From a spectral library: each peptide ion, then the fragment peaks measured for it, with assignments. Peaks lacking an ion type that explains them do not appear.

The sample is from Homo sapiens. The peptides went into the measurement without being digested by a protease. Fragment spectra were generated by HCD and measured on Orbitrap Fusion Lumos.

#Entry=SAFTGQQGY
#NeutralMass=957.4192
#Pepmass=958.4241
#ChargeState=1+
mz 574.264 h 616 assignment b(6)-H2O+
mz 535.215 h 441 assignment y(5)-NH3+
mz 477.209 h 605 assignment y(4)-H2O+
mz 446.204 h 499 assignment b(5)-H2O+
mz 434.203 h 533 assignment internal FTGQ
mz 415.194 h 629 assignment internal TGQQ
mz 407.192 h 741 assignment b(4)+
mz 389.182 h 531 assignment b(4)-H2O+
mz 367.161 h 571 assignment y(3)+
mz 349.150 h 934 assignment y(3)-H2O+
mz 314.146 h 458 assignment internal GQQ
mz 306.145 h 1000 assignment b(3)+
mz 287.135 h 954 assignment internal TGQ
mz 239.103 h 423 assignment y(2)+
mz 182.081 h 454 assignment y(1)+
mz 159.076 h 515 assignment b(2)+
mz 136.076 h 385 assignment immonium Y
mz 120.081 h 985 assignment immonium F
END
Estimated probability: 99%

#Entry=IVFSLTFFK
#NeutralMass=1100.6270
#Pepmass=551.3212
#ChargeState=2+
mz 988.548 h 155 assignment y(8)+
mz 889.482 h 1000 assignment y(7)+
mz 871.470 h 57 assignment y(7)-H2O+
mz 742.413 h 228 assignment y(6)+
mz 655.385 h 91 assignment y(5)+
mz 542.298 h 75 assignment y(4)+
mz 441.250 h 71 assignment y(3)+
mz 294.181 h 98 assignment y(2)+
mz 213.160 h 350 assignment b(2)+
mz 185.165 h 779 assignment a(2)+
mz 129.102 h 49 assignment y(1)-H2O+
mz 120.081 h 358 assignment immonium F
END
Estimated probability: 99%

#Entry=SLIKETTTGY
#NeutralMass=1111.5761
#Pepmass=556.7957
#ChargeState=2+
mz 931.511 h 140 assignment b(9)+
mz 912.468 h 662 assignment y(8)+
mz 874.489 h 111 assignment b(8)+
mz 856.478 h 117 assignment b(8)-H2O+
mz 799.384 h 388 assignment y(7)+
mz 773.441 h 114 assignment b(7)+
mz 755.431 h 124 assignment b(7)-H2O+
mz 672.393 h 127 assignment b(6)+
mz 571.345 h 93 assignment b(5)+
mz 340.150 h 138 assignment y(3)+
mz 314.207 h 70 assignment b(3)+
mz 239.103 h 824 assignment y(2)+
mz 201.123 h 410 assignment b(2)+
mz 182.081 h 1000 assignment y(1)+
mz 173.128 h 937 assignment a(2)+
mz 159.076 h 85 assignment internal TG
mz 136.076 h 509 assignment immonium Y
END
Estimated probability: 99%

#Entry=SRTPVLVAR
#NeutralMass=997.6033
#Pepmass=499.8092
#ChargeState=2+
mz 824.504 h 571 assignment b(8)+
mz 796.504 h 251 assignment a(8)+
mz 755.478 h 1000 assignment y(7)+
mz 753.463 h 411 assignment b(7)+
mz 541.311 h 163 assignment b(5)+
mz 490.806 h 715 assignment precursor-H2O++
mz 458.310 h 138 assignment y(4)+
mz 378.243 h 168 assignment y(7)++
mz 345.189 h 181 assignment b(3)+
mz 327.719 h 285 assignment y(6)++
mz 244.141 h 299 assignment b(2)+
mz 229.130 h 271 assignment y(2)-NH3+
mz 227.114 h 688 assignment b(2)-NH3+
mz 175.119 h 703 assignment y(1)+
mz 158.092 h 157 assignment y(1)-NH3+
END
Estimated probability: 99%